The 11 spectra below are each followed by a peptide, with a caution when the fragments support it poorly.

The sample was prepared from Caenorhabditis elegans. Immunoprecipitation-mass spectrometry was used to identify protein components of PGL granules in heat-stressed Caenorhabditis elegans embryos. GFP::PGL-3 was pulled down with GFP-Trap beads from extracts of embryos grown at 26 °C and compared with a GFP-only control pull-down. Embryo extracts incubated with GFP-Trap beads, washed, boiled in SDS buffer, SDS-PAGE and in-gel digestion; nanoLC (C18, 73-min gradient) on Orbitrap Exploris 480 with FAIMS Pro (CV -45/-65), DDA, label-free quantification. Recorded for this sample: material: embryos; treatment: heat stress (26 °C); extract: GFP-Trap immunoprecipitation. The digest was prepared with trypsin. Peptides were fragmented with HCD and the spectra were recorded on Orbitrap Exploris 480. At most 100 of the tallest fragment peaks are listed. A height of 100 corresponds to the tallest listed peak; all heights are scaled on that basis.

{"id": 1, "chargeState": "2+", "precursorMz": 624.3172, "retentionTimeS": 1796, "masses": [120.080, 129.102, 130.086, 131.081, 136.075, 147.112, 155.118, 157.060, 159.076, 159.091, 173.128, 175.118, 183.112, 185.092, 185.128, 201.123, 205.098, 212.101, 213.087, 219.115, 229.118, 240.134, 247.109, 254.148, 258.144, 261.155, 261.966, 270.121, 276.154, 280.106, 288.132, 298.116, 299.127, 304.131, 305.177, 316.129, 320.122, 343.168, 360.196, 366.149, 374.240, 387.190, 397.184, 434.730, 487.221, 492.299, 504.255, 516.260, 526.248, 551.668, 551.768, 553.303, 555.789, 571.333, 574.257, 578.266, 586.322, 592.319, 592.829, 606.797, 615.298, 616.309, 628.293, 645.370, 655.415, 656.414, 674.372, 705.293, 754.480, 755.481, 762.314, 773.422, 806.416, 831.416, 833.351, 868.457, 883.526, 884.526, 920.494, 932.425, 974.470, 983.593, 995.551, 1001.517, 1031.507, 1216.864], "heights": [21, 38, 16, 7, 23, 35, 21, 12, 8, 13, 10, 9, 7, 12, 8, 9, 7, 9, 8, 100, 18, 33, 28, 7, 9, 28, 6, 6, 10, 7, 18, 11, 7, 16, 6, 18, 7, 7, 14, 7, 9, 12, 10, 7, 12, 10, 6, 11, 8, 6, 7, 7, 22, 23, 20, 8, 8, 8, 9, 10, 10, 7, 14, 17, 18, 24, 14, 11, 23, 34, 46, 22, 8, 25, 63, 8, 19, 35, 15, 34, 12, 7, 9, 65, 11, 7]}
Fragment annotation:
mz,ion
147.112,y1 +K
261.155,y2 +N
374.240,y3 +I
831.416,y7
1001.517,y9 +GI
247.109,b2 +M[+15.9949]V
304.131,b3 +G
129.102,y1-H2O
130.086,y1-NH3
183.112,b2-CH4SO
240.134,b3-CH4SO
219.115,a2
592.319,precursor-CH4SO^2+
Proposed sequence: M[+15.9949]VGIDENVINK
How sure: 0.80

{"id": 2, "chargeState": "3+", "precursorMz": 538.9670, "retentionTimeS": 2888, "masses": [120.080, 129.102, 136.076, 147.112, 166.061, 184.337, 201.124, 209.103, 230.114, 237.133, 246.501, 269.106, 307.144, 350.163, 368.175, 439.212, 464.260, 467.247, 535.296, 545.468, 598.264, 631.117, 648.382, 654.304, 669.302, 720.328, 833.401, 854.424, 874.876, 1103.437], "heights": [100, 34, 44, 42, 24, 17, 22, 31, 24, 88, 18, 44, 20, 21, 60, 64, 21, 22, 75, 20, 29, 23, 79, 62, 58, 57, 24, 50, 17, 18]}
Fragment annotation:
mz,ion
147.112,y1 +K
654.304,y6
854.424,y8 +SI
209.103,b2 +AH
464.260,b5 +AIA
535.296,b6 +A
648.382,b7 +I
129.102,y1-H2O
201.124,y2-NH3
136.076,imm. Y
Proposed sequence: AHAIAAILSISDAYAK
How sure: 0.90
Precursor error: +0.9 ppm

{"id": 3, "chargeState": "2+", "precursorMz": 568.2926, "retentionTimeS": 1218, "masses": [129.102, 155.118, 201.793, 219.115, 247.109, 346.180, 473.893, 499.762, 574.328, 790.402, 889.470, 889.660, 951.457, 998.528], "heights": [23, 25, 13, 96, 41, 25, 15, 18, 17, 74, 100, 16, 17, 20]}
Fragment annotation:
mz,ion
574.328,y5
790.402,y7 +SE
889.470,y8 +V
247.109,b2 +M[+15.9949]V
346.180,b3 +V
219.115,a2
Proposed sequence: M[+15.9949]VVSEQLASR
How sure: 0.85
Precursor error: +0.3 ppm

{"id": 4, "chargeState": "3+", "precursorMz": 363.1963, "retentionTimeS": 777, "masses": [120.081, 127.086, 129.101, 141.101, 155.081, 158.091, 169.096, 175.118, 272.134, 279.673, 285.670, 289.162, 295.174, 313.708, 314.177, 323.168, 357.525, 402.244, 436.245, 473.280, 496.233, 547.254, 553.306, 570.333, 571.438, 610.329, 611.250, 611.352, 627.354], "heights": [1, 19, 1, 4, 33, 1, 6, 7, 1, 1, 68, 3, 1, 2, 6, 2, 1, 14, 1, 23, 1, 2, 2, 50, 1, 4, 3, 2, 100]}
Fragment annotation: none made
Proposed sequence: none found

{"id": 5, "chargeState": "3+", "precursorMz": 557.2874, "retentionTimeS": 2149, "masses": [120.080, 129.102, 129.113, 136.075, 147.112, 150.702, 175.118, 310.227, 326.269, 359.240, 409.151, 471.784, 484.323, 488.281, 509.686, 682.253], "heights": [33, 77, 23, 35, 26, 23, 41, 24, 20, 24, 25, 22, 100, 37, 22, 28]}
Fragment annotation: none made
Proposed sequence: not identified

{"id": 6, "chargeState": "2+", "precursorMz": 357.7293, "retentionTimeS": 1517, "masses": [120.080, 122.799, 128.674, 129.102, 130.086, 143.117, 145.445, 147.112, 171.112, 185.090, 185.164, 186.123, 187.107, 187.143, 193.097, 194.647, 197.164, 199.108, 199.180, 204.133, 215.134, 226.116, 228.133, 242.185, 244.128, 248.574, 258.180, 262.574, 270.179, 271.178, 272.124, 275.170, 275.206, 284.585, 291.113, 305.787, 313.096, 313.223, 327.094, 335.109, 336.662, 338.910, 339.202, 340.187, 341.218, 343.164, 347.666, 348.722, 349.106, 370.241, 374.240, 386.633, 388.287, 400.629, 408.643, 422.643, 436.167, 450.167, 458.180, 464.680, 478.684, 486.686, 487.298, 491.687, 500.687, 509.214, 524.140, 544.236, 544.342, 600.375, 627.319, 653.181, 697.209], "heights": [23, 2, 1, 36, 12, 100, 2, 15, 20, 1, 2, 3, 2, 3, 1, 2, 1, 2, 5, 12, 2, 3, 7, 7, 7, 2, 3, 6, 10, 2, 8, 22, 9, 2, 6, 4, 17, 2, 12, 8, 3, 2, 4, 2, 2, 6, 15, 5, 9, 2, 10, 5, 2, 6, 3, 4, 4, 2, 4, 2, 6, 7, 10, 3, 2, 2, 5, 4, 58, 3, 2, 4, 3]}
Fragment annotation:
mz,ion
147.112,y1 +K
204.133,y2 +G
275.170,y3 +A
374.240,y4 +V
544.342,y6 +GL
171.112,b2 +GI
228.133,b3 +G
341.218,b4 +L
129.102,y1-H2O
130.086,y1-NH3
186.123,y2-H2O
187.107,y2-NH3
143.117,a2
313.223,a4
348.722,precursor-H2O^2+
270.179,internal GLV
Proposed sequence: GIGLVAGK
How sure: 0.90
Precursor error: +0.7 ppm

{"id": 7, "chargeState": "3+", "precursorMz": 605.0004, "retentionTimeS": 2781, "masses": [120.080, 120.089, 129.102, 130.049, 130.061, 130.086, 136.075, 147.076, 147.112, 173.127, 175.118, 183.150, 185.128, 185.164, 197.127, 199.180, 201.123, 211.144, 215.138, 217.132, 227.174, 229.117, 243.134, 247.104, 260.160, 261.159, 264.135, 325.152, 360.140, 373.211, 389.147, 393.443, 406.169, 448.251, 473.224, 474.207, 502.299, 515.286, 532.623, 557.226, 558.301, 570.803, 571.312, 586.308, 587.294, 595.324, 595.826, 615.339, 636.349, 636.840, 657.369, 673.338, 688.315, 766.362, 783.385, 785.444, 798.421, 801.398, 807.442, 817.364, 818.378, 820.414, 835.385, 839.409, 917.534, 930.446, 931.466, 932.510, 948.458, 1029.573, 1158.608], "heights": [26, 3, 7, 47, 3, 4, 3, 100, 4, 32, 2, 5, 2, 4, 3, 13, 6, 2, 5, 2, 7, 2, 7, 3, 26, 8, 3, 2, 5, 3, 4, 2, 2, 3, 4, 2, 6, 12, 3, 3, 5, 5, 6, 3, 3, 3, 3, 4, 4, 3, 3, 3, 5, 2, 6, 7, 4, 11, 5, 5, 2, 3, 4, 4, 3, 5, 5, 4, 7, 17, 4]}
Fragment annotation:
mz,ion
147.112,y1 +K
373.211,y3 +PE
615.339,y5 +NK
785.444,y7 +GL
932.510,y8 +F
1029.573,y9 +P
515.286,y9^2+
1158.608,y10 +E
636.349,y11^2+ +L
201.123,b2 +SI
129.102,y1-H2O
130.086,y1-NH3
570.803,y10-H2O^2+
798.421,y14-NH3^2+
173.127,a2
657.369,internal PFGLNK
120.080,imm. F
Proposed sequence: SIQNVLEPFGLNKPEK
How sure: 0.99
Precursor error: +0.7 ppm

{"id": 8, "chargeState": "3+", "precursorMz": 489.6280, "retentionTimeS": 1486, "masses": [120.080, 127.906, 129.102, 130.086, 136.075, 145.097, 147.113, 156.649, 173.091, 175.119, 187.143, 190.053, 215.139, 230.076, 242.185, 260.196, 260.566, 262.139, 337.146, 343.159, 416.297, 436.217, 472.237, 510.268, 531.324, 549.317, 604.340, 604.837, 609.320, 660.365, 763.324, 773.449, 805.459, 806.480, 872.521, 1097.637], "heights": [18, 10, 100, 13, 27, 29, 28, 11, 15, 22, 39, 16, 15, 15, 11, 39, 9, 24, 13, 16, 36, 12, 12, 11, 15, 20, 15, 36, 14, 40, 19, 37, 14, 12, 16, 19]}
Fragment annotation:
mz,ion
147.113,y1 +K
416.297,y3 +IR
531.324,y4 +D
660.365,y5 +E
773.449,y6 +I
872.521,y7 +V
1097.637,y9 +PQ
549.317,y9^2+
242.185,b2 +IK
129.102,y1-H2O
130.086,y1-NH3
604.340,y10-H2O^2+
604.837,y10-NH3^2+
Proposed sequence: IKQPQVIEDIRK
How sure: 0.99
Precursor error: +0.3 ppm

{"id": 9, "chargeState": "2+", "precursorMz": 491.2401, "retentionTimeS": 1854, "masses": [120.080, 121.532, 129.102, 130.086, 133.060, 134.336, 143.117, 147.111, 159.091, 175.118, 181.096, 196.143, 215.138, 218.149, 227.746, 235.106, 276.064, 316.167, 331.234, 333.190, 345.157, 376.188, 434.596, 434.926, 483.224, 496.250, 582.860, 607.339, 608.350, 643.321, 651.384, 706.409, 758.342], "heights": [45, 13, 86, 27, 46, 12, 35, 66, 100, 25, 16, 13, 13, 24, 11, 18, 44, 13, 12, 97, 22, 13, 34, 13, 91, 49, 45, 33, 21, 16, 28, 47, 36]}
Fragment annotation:
mz,ion
147.111,y1 +K
218.149,y2 +A
331.234,y3 +I
607.339,y5 +EF
706.409,y6 +V
276.064,b2 +DC[+57.0215]
129.102,y1-H2O
130.086,y1-NH3
376.188,internal VEF
120.080,imm. F
Proposed sequence: DC[+57.0215]VEFIAK
How sure: 0.90
Precursor error: +2.0 ppm

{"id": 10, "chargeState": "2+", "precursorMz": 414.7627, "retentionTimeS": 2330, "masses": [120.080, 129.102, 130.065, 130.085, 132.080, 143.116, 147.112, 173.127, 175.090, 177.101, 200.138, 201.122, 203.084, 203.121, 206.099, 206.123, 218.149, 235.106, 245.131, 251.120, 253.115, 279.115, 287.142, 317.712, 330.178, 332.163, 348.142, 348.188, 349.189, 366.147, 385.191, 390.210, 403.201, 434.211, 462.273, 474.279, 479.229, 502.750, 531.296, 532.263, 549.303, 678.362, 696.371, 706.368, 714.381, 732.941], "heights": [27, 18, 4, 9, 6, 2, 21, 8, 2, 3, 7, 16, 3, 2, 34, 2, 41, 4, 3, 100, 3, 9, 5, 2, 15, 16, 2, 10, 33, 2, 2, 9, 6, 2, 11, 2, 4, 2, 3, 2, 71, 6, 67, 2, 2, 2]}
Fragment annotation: none made
Proposed sequence: not identified

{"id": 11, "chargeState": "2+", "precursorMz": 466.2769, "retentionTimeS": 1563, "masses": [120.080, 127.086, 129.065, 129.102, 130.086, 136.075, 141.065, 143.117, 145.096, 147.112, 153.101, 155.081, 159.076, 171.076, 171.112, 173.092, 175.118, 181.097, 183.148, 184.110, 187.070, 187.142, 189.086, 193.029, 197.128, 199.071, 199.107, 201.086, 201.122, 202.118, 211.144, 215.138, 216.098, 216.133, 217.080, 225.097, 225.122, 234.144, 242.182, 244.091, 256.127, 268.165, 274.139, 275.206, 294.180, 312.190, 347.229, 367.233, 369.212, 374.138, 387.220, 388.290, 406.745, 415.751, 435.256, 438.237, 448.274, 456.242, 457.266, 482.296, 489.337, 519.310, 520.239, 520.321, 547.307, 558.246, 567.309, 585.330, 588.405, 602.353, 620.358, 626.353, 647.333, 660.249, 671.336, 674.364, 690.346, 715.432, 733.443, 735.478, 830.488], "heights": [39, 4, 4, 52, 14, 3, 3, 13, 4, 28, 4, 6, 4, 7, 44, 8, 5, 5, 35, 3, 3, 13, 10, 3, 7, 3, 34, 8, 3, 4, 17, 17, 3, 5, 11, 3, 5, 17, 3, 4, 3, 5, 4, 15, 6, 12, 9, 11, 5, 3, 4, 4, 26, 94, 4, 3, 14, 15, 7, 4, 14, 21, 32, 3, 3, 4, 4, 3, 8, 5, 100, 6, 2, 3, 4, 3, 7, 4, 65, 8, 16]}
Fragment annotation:
mz,ion
147.112,y1 +K
234.144,y2 +S
347.229,y3 +L
242.182,b2 +KL
585.330,b5 +LDD
129.102,y1-H2O
130.086,y1-NH3
216.133,y2-H2O
567.309,b5-H2O
457.266,precursor-H2O^2+
Proposed sequence: KLLDDLSK
How sure: 0.35